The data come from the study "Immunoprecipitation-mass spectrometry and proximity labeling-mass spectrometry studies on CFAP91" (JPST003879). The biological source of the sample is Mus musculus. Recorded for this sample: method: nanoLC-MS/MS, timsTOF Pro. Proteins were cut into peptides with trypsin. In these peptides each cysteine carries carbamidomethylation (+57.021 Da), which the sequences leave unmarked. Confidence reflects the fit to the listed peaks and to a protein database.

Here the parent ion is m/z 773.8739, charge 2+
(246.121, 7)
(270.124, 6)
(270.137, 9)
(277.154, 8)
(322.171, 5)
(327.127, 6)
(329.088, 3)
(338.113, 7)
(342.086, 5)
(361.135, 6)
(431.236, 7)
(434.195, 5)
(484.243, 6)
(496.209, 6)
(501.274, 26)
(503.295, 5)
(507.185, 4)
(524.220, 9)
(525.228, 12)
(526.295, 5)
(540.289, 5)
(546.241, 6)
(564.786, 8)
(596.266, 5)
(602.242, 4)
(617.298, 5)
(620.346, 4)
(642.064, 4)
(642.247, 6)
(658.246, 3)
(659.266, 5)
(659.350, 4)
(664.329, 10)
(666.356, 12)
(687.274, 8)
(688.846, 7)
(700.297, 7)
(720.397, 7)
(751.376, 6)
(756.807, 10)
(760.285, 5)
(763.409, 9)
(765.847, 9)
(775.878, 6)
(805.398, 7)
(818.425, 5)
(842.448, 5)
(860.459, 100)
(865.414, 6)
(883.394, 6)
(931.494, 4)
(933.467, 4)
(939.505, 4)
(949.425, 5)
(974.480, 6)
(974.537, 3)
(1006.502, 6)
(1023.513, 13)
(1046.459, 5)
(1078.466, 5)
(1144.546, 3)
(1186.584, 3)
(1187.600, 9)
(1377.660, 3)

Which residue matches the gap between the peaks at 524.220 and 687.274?
It works out to 163.054, which fits tyrosine (Y) (residue mass 163.063).

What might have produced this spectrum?
SCLYYPVYPQTR [99%]

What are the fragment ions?
internal LY (277.154); y4-NH3 (484.243); y4 (501.274); b4 (524.220); y5 (664.329); b5 (687.274); y6 (763.409); y7-H2O (842.448); y7 (860.459); b7 (883.394); y8-NH3 (1006.502); y8 (1023.513); b8 (1046.459); y9 (1186.584)

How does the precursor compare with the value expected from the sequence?
The theoretical value, m/z 773.8716, yields a relative error of +3.0 ppm.

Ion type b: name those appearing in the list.
b4, b5, b7 and b8.

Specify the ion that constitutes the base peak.
m/z 860.459 is labelled y7, which refers to the last 7 residues (PVYPQTR), charge 1+.

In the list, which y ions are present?
y4, y5, y6, y7, y8 and y9.